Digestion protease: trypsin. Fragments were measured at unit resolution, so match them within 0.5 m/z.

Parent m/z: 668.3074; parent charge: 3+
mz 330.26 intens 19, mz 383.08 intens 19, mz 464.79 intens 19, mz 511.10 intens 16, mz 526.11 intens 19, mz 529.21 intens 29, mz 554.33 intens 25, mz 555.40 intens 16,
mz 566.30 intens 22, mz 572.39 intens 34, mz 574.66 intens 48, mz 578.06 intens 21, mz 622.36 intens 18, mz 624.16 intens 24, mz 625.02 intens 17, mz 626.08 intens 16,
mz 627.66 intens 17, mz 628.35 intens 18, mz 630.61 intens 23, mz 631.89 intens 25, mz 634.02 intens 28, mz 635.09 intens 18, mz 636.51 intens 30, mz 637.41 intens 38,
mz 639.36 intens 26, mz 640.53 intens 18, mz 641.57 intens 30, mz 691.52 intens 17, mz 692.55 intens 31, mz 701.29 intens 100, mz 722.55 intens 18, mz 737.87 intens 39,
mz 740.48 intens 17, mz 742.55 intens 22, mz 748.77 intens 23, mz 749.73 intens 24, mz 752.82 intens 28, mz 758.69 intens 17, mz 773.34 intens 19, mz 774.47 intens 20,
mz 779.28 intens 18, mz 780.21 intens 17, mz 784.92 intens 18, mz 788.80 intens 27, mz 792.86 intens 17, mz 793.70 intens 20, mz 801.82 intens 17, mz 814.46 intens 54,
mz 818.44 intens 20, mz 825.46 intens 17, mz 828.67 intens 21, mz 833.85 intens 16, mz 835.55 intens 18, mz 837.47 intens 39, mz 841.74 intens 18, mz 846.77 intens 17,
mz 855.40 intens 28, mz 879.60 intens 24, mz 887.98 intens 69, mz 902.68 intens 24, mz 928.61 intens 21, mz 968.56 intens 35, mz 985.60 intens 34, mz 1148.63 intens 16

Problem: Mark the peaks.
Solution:
b3: 330.26
b5 or b9-H2O^2: 529.21
y4-H2O: 554.33
y4: 572.39
y9^2: 574.66
b6: 692.55
y5: 701.29
y11^2: 737.87
y12^2: 801.82
y6: 814.46
y13^2: 837.47
b7: 855.40
y14^2: 887.98
y7: 928.61
y8: 985.60
y9: 1148.63

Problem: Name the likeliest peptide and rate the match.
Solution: DLTAQYYYGNLEDFYK [0.99]

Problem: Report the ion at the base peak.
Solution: mz=701.29; ion=y5; description=the last 5 residues (EDFYK), charge 1+

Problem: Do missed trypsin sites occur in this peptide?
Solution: The peptide contains none.

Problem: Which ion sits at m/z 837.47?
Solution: The ion y13^2 accounts for m/z 837.47: the last 13 residues (AQYYYGNLEDFYK), charge 2+.